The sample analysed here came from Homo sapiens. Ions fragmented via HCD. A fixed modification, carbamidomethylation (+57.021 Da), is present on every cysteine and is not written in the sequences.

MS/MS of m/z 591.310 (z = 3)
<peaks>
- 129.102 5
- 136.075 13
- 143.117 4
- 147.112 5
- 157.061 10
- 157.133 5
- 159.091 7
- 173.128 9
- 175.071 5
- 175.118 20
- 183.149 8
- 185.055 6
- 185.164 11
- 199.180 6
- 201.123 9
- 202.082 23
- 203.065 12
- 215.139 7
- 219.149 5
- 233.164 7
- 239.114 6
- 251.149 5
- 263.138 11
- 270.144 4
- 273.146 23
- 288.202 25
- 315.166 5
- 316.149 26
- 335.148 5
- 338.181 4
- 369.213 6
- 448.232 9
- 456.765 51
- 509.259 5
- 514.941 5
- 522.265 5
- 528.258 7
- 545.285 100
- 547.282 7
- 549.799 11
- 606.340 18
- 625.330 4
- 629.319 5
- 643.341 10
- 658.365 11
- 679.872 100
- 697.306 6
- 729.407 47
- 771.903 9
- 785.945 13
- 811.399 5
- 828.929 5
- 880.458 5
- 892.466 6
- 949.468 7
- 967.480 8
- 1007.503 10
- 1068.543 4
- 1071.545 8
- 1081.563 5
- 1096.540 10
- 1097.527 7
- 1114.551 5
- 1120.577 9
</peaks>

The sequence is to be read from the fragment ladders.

The neutral mass calculated from the precursor m/z 591.310 and charge 3+ is 1770.908 Da.

In the y series, reading runs from the C-terminus and begins at water plus a proton (19.018):
y1 175.118: +156.100 = R
y2 335.148: +160.030 = C(+57.02)
y3 448.232: +113.084 = L/I
y4 545.285: +97.053 = P
y5 658.365: +113.080 = L/I
y7 892.466: +234.101 = a gap that could be A + Y, or F + S, or H + P
y8 1007.503: +115.037 = D
y9 1120.577: +113.074 = L/I
The whole peptide (MH+) lies 651.34 above the last y ion, matching a gap (residues unknown)

Take a proton (1.007) as the start and read the b series from the N-terminus:
b2 202.082: +201.075 = a gap that could be N + S
b3 315.166: +113.084 = L/I
b ion 967.480: +652.314 = a gap (residues unknown)
b ion 1114.551: +147.071 = F

The complement of y 1120.577 lies 337.18 from b 315.166: a gap (residues unknown)
The complement of y 892.466 lies 87.02 from b 967.480: S

Reading, N- to C-terminus: [201.075 Da]L[337.18 Da]LDSFLPLCR (unresolved stretches are given as masses). Any L could be I.

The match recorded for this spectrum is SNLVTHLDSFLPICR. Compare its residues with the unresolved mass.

201.075 = SN (calculated 201.075)
337.18 = VTH (calculated 337.175)
The whole peptide comes to 1770.909 Da, against 1770.908 measured.

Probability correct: 0.99
What each peak is:
  175.118 y1
  335.148 y2
  448.232 y3
  545.285 y4
  273.146 y4^2+
  658.365 y5
  892.466 y7
  1007.503 y8
  1120.577 y9
  629.319 y10^2+
  202.082 b2
  315.166 b3
  967.480 b9
  1114.551 b10
  528.258 y4-17
  185.055 b2-17
  949.468 b9-18
  1096.540 b10-18
  1097.527 b10-17
  316.149 int. LDS
  338.181 int. VTH